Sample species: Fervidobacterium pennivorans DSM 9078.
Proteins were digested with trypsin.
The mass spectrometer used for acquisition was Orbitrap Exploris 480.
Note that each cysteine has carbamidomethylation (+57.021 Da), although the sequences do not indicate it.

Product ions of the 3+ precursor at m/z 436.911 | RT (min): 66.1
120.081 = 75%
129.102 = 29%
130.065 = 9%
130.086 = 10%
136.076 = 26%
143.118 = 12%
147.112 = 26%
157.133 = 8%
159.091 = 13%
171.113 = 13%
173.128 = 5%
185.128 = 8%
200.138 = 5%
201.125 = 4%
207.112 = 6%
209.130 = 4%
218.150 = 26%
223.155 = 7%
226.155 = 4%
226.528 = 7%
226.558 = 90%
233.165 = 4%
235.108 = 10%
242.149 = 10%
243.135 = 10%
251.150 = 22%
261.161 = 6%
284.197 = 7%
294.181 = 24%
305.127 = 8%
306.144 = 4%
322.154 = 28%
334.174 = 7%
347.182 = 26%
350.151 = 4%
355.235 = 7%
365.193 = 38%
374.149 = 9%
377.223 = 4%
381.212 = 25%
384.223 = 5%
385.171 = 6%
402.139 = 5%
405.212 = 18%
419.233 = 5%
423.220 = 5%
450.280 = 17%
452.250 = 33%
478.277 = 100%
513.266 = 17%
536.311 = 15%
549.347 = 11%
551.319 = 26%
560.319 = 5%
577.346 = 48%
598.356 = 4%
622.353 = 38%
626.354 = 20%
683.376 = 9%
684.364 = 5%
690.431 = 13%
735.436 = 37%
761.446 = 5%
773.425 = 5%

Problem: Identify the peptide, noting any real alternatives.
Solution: KPSAELFLEFK - 99%

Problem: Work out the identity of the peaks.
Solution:
120.081	F immonium
129.102	y1-H2O
130.086	y1-NH3
147.112	y1
209.130	b2-NH3
226.155	b2
294.181	y2
384.223	b4
385.171	int PSAE
405.212	y3-H2O
423.220	y3
513.266	b5
536.311	y4
598.356	a6
626.354	b6
683.376	y5
773.425	b7

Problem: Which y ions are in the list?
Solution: y1, y2, y3, y4 and y5.